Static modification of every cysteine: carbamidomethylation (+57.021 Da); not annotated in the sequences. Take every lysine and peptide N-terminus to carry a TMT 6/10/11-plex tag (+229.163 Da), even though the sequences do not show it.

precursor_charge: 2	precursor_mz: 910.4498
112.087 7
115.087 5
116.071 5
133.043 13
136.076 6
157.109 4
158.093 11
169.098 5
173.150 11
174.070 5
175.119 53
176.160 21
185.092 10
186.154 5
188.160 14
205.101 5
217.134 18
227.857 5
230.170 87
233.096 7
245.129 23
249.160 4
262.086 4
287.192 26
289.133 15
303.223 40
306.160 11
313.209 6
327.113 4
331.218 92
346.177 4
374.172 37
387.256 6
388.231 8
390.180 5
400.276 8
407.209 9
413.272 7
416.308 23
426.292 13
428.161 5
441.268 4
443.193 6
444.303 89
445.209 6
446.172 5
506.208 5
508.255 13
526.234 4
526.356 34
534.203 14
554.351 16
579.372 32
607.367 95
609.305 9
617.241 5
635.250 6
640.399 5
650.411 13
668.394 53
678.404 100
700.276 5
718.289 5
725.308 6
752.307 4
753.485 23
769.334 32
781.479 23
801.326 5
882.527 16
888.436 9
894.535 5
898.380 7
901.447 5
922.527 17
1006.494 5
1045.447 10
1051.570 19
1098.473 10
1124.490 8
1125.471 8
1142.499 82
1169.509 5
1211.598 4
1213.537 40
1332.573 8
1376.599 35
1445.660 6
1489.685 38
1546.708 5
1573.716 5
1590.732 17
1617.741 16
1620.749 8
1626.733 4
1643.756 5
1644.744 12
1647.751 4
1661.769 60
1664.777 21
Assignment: TLYAPFECTTTMR (confidence 0.99)
Precursor error: +0.2 ppm | Cleavages seen: 12 of 12 | Observed mass: 1818.885 Da | Order not shown by the fragments: none
Matched peaks: 112.087: R-NH3 immonium, 133.043: C(cam) immonium, 136.076: Y immonium, 157.109: y1-H2O, 158.093: y1-NH3, 169.098: internal-AP, 175.119: y1, 205.101: internal-TM-CO, 217.134: internal-PF-CO, 230.170: tag ion, 233.096: internal-TM, 245.129: internal-PF, 262.086: internal-CT, 289.133: y2-NH3, 303.223: a1, 306.160: y2, 331.218: b1, 374.172: internal-PFE, 390.180: y3-NH3, 407.209: y3, 416.308: a2, 426.292: b2-H2O, 444.303: b2, 445.209: internal-APFE, 508.255: y4, 534.203: internal-PFEC, 579.372: a3, 607.367: b3, 609.305: y5, 635.250: internal-PFECT, 650.411: a4, 678.404: b4, 752.307: y6-NH3, 769.334: y6, 894.535: a6, 898.380: y7, 901.447: precursor-H2O 2+, 922.527: b6, 1045.447: y8, 1051.570: b7, 1124.490: y9-H2O, 1125.471: y9-NH3, 1142.499: y9, 1211.598: b8, 1213.537: y10, 1376.599: y11, 1489.685: y12

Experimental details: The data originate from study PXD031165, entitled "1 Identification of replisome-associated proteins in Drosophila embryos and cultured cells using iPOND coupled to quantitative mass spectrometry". The sample was taken from Drosophila melanogaster. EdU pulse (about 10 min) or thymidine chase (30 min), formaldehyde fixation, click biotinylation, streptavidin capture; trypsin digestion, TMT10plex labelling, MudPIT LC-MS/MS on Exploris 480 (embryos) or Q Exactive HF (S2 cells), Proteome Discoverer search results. The sample: extract: iPOND streptavidin pull-down of EdU-labelled nascent chromatin; multiplexed conditions: EdU pulse and thymidine chase replicates. Protease: trypsin. Fragmentation = HCD.